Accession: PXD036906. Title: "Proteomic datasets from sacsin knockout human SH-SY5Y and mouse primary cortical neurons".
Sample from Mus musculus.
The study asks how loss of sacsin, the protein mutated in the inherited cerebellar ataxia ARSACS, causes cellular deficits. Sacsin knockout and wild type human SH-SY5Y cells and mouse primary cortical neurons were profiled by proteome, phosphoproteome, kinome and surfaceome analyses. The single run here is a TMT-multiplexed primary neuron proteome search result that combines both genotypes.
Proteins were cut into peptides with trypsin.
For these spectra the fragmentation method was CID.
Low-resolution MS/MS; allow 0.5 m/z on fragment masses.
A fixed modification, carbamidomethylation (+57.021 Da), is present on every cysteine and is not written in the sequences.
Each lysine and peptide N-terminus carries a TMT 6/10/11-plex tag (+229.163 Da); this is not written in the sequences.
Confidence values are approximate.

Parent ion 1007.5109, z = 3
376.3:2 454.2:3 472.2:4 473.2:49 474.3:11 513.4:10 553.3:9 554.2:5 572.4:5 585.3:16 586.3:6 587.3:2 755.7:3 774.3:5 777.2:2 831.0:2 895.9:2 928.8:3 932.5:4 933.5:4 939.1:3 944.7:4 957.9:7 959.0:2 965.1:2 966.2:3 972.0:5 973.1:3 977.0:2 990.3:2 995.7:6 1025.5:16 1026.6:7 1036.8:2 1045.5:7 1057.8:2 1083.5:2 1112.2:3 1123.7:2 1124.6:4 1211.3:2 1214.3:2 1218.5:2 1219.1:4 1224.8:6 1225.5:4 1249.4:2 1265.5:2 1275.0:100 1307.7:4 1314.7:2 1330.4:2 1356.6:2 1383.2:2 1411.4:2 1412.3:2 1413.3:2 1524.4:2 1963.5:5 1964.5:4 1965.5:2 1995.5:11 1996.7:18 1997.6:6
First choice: EIIPDFLSGECMCDVPEGGLVPK, 0.99
Modified residues: only the fixed ones
Chemical formula: C127[13C]8H216N28[15N]2O41S3
Precursor mass error: -0.1 ppm
Share of listed intensity explained: 57%
Backbone bonds with an ion: 8 of 22
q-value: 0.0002
From protein: SEC14-like protein 1 (Sec14l1, A8Y5H7)
Location: 481-503
Precursor neutral mass: 3019.511 Da
Order not shown by the fragments: E1-I2, P4-S8, G9-D14, P16-L20
Annotated peaks:
ion	m/z
y_1	376.3
b_2-H2O	454.2
b_2	472.2
y_2	473.2
y_2 M+1	474.3
y_8++	513.4
y_3	572.4
b_3	585.3
b_3 M+1	586.3
y_15++	939.1
y_8	1025.5
y_8 M+1	1026.6
y_9	1124.6
b_20++	1225.5
y_21++ or b_21++	1275.0